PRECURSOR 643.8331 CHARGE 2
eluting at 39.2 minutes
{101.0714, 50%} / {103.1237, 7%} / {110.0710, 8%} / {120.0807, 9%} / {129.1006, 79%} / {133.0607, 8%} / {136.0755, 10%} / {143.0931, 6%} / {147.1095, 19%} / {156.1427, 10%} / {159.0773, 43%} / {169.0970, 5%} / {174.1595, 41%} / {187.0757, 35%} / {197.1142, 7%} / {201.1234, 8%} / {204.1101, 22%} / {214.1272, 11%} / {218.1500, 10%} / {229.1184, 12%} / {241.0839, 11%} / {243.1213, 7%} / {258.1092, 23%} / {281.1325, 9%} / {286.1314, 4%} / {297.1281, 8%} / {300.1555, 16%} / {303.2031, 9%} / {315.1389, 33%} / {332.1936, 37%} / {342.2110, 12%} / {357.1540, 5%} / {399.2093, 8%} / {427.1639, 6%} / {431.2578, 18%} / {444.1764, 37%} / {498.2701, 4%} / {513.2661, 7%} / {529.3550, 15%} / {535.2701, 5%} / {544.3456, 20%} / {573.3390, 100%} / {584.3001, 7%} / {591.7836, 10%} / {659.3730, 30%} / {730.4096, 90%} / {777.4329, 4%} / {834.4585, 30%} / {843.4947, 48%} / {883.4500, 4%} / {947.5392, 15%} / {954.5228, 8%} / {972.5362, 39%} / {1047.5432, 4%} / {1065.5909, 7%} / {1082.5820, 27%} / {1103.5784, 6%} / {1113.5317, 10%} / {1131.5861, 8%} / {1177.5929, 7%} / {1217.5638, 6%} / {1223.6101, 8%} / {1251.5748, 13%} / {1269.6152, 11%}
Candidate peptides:
1. DAQEIADLVNAK (0.99)
Modified residues: none
Theoretical neutral mass: 1285.6514 Da
Share of listed intensity explained: 47%
Backbone bonds with an ion: 8 of 11
Neutral mass: 1285.652 Da
Assigned peaks:
218.1500 y2
332.1936 y3
431.2578 y4
544.3456 y5
659.3730 y6
730.4096 y7
843.4947 y8
972.5362 y9
444.1764 b4
129.1006 y1-H2O
201.1234 y2-NH3
954.5228 y9-H2O
1082.5820 y10-H2O
159.0773 a2
300.1555 internal IAD
101.0714 imm. Q

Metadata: Protease used: trypsin.